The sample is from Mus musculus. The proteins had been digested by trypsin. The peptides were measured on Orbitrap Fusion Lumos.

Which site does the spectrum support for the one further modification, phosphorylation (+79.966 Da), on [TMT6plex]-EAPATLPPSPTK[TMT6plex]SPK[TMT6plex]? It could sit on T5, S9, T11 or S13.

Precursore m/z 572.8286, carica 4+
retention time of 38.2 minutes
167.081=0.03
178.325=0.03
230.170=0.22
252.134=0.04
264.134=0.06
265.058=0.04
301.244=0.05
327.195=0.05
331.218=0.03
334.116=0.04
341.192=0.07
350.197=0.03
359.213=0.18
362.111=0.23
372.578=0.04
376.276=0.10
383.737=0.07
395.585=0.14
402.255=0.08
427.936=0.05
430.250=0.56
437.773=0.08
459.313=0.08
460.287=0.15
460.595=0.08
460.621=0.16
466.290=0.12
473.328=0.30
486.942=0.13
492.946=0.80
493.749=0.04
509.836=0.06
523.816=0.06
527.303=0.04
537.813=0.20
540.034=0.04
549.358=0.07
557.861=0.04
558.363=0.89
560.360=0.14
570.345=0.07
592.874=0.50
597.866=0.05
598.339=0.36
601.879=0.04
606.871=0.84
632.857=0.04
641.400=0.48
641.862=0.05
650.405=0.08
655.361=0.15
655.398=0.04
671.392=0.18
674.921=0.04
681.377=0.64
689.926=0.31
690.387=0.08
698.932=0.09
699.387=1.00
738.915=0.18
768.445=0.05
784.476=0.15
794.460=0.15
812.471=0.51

Site: S9. Peptide: [TMT6plex]-EAPATLPPS[Phospho]PTK[TMT6plex]SPK[TMT6plex]. Placement on S9 fits y6^3+ at 372.578, y5^2+ at 509.836 and y6^2+ at 558.363; placement on T11 does not. S9, not T5, is consistent with y9^3+ at 492.946, b5 at 699.387 and b6 at 812.471. With the modification on S9 there is a fit to y4^2+ at 459.313, y6^2+ at 558.363 and y3 at 560.360; with it on S13 there is not.

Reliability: 0.98
Peak labels:
376.276: y1
473.328: y2
560.360: y3
459.313: y4^2+
509.836: y5^2+
558.363: y6^2+
372.578: y6^3+
641.862: y7^2+
690.387: y8^2+
460.595: y8^3+
738.915: y9^2+
492.946: y9^3+
359.213: b1
430.250: b2
527.303: b3
598.339: b4
699.387: b5
812.471: b6
549.358: y6-18^2+
592.874: y7-98^2+
632.857: y7-18^2+
641.400: y8-98^2+
689.926: y9-98^2+
681.377: b5-18
794.460: b6-18
331.218: a1
402.255: a2
570.345: a4
671.392: a5
784.476: a6
265.058: internal PS[Phospho]
362.111: internal PPS[Phospho]
230.170: whole tag